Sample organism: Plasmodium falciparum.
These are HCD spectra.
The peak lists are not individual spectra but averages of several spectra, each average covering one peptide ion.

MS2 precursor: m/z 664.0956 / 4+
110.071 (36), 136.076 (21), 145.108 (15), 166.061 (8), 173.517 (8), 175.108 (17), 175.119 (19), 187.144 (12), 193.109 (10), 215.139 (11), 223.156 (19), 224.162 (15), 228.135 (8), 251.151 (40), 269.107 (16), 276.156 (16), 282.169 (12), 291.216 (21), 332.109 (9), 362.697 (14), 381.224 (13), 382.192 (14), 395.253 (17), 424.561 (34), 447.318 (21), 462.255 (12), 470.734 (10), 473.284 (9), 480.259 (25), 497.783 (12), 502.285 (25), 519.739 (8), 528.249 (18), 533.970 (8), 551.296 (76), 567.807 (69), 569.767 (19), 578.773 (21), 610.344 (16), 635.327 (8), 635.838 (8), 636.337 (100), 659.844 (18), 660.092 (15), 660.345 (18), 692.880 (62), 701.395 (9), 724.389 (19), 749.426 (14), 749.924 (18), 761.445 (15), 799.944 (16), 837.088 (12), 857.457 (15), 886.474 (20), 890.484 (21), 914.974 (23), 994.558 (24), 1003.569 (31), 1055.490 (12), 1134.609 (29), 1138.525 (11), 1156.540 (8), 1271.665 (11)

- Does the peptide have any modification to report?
  Yes. Modification list: an iTRAQ 4-plex tag on the N-terminus and an iTRAQ 4-plex tag on K19.

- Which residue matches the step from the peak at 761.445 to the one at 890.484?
  The two peaks differ by 129.039; this matches glutamate (E), residue mass 129.043.

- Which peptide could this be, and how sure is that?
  {"(+144.10)-HLTNNTDDTILHMIENAEK(+144.10)R": "99%"}

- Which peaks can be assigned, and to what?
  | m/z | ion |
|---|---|
| 110.071 | H immonium |
| 145.108 | tag ion |
| 175.119 | y1+ |
| 187.144 | int(LT-CO) |
| 215.139 | int(LT) |
| 223.156 | int(LH-CO) |
| 224.162 | y2++ |
| 251.151 | int(LH) |
| 269.107 | int(HM) |
| 282.169 | b1+ |
| 332.109 | int(TDD) |
| 362.697 | b5++ |
| 381.224 | y5++ |
| 382.192 | int(LHM) |
| 395.253 | b2+ |
| 424.561 | y9+++ |
| 447.318 | y2+ |
| 462.255 | y10+++ |
| 470.734 | b7++ |
| 473.284 | int(AEK(+144.10)) |
| 502.285 | y7++ |
| 519.739 | b8-NH3++ |
| 528.249 | b8++ |
| 567.807 | y8++ |
| 569.767 | b9-H2O++ |
| 578.773 | b9++ |
| 610.344 | b4+ |
| 636.337 | y9++ |
| 659.844 | p-NH3++++ |
| 660.092 | p-NH3++++ 13C |
| 660.345 | p-NH3++++ 13C2 |
| 692.880 | y10++ |
| 724.389 | b5+ |
| 749.426 | y11++ |
| 749.924 | y11++ 13C |
| 761.445 | y5+ |
| 799.944 | y12++ |
| 857.457 | y13++ |
| 890.484 | y6+ |
| 914.974 | y14++ |
| 1003.569 | y7+ |
| 1055.490 | b8+ |
| 1134.609 | y8+ |
| 1138.525 | b9-H2O+ |
| 1156.540 | b9+ |
| 1271.665 | y9+ |

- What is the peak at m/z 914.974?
  The identity of the m/z 914.974 peak is y14++: the last 14 residues (DDTILHMIENAEKR), charge 2+.

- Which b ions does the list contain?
  b1, b2, b4, b5, b7, b8 and b9.

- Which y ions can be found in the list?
  y1, y2, y5, y6, y7, y8, y9, y10, y11, y12, y13 and y14.